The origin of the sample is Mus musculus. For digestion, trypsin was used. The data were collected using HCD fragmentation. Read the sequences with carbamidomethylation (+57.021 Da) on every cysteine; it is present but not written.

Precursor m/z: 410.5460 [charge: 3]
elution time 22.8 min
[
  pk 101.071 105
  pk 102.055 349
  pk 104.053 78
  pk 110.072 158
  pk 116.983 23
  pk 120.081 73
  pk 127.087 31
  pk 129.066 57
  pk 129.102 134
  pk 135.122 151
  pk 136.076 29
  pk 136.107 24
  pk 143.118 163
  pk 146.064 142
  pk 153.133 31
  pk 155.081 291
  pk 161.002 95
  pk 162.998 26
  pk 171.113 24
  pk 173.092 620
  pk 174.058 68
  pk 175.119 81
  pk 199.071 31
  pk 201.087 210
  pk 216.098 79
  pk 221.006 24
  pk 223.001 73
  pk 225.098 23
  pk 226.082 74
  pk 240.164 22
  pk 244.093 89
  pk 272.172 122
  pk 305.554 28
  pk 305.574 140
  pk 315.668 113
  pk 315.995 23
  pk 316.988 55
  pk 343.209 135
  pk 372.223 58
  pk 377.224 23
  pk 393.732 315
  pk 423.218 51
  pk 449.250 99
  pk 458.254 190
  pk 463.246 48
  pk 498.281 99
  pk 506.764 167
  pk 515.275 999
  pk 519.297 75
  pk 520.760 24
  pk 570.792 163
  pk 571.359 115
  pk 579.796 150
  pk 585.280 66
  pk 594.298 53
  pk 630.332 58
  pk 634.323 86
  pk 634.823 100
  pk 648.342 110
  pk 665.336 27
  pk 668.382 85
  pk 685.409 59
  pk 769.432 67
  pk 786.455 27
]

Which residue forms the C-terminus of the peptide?
Arginine, written R.

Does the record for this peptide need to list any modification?
No, none.

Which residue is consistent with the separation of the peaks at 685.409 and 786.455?
The observed gap, 101.046, agrees with the residue mass of threonine (T), 101.048.

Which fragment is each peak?
- imm(E), 102.055
- internal-GL-CO, 143.118
- internal-GL, 171.113
- a2+, 173.092
- y1+, 175.119
- b2+, 201.087
- internal-EN-CO, 216.098
- internal-EN-H2O, 226.082
- internal-EN, 244.093
- y2+, 272.172
- y6++, 343.209
- y7++, 393.732
- y8-H2O++, 449.250
- y8++, 458.254
- y4-NH3+, 498.281
- y9-NH3++, 506.764
- y9++, 515.275
- y10-H2O++, 570.792
- y10++, 579.796
- y6-NH3+, 668.382
- y6+, 685.409
- y7-NH3+, 769.432
- y7+, 786.455

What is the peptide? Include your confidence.
AENETGLSRPR
Estimated confidence: 99%

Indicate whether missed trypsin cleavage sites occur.
Missed sites: 0.

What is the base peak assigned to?
The peak at m/z 515.275 belongs to y9++, i.e. the last 9 residues (NETGLSRPR), charge 2+.

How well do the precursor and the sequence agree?
Calculation gives m/z 410.5459, hence an error of +0.1 ppm.